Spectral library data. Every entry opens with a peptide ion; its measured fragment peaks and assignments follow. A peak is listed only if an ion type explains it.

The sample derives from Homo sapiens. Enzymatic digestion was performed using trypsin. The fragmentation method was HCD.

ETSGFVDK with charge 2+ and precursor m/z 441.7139
72.0816 : 45 (V immonium)
74.0608 : 22 (T immonium)
84.0452 : 28 (E-H2O immonium)
84.0816 : 87 (K-NH3 immonium)
88.0401 : 62 (D immonium)
102.0557 : 27 (a(1))
120.0813 : 48 (F immonium)
129.1027 : 100 (y(1)-H2O)
130.0868 : 39 (y(1)-NH3)
147.1132 : 67 (y(1))
203.1035 : 14 (a(2))
213.0870 : 17 (b(2)-H2O)
262.1400 : 59 (y(2))
292.1297 : 16 (int SGF)
357.1411 : 11 (b(4)-H2O)
361.2090 : 36 (y(3))
508.2798 : 18 (y(4))
565.3006 : 23 (y(5))
652.3320 : 28 (y(6))
Chance of being right: 99%